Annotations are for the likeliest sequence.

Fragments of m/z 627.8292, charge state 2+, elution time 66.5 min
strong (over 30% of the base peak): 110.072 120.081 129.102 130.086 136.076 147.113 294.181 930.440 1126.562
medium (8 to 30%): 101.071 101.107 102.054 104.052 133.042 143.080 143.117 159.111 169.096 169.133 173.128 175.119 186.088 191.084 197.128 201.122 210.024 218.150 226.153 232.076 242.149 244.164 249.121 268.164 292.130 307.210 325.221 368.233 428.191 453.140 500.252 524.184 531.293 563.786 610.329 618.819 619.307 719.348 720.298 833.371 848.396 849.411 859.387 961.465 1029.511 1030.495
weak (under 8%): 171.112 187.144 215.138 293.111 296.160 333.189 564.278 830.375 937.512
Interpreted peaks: 147.113: y1; 294.181: y2; 859.387: y6; 930.440: y7; 1029.511: y8; 1126.562: y9; 563.786: y9++; 226.153: b2; 325.221: b3; 719.348: b6; 848.396: b7; 961.465: b8; 129.102: y1-H2O; 130.086: y1-NH3; 307.210: b3-H2O; 830.375: b7-H2O; 101.107: a1; 618.819: precursor-H2O++; 619.307: precursor-NH3++; 143.117: int VA-CO; 169.133: int PV-CO; 171.112: int VA; 197.128: int PV; 232.076: int AC[+57.0215]; 268.164: int PVA; 293.111: int YE; 453.140: int C[+57.0215]YE; 524.184: int AC[+57.0215]YE; 720.298: int PVAC[+57.0215]YE; 102.054: immonium E; 120.081: immonium F; 133.042: immonium C(cam); 136.076: immonium Y
Suggested sequence: KPVAC[+57.0215]YEIFK, 99%
Mods: carbamidomethylation on C5
Theoretical neutral mass: 1253.6478 Da
Precursor error: -3.2 ppm
Intensity explained: 67%
Cleavages seen: 8 of 9
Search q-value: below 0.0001
Source protein: Eukaryotic translation initiation factor 2 subunit 1 (DPMN_091790, A0A9D4R116)
Protein positions: 63-72
Neutral mass: 1253.644 Da
Residues the ladder does not order: C5-Y6

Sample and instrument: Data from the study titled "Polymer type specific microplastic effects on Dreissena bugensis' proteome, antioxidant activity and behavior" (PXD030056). The specimen is from Dreissena rostriformis bugensis. Recorded for this sample: material: digestive gland. Enzyme: trypsin. Acquisition was done on Q Exactive HF-X.